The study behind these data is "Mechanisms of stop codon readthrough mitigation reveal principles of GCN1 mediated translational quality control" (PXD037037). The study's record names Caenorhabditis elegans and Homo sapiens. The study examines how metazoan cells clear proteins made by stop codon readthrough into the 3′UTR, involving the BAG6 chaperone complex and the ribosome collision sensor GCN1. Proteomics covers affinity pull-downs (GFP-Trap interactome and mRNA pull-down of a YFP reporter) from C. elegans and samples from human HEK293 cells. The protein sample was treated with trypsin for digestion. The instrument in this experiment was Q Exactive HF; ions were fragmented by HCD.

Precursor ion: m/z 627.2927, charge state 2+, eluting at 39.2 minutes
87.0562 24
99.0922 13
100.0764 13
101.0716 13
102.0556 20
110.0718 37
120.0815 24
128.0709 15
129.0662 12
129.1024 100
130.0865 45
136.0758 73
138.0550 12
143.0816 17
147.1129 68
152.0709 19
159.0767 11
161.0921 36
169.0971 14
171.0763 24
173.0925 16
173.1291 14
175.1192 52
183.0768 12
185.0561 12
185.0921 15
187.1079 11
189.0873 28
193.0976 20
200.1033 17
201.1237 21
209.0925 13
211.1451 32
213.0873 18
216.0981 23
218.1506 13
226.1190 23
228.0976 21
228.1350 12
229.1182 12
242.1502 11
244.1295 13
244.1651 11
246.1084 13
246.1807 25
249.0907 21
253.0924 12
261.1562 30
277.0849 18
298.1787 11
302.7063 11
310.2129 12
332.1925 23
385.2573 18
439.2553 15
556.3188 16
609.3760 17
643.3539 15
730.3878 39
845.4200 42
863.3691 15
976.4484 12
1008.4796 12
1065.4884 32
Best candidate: TSGYDSSGNPIR (secure)
Formula: C51H80N16O21
Calculated mass: 1252.5684 Da
Explained intensity: 31%
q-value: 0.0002
Source protein: Nucleosome-remodeling factor subunit NURF301-like (nurf-1, Q6BER5)
Annotated peaks: 175.1192 [y1], 385.2573 [y3], 556.3188 [y5], 643.3539 [y6], 730.3878 [y7], 845.4200 [y8], 1008.4796 [y9], 1065.4884 [y10], 189.0873 [b2], 246.1084 [b3], 171.0763 [b2-H2O], 228.0976 [b3-H2O], 161.0921 [a2], 87.0562 [immonium N], 136.0758 [immonium Y]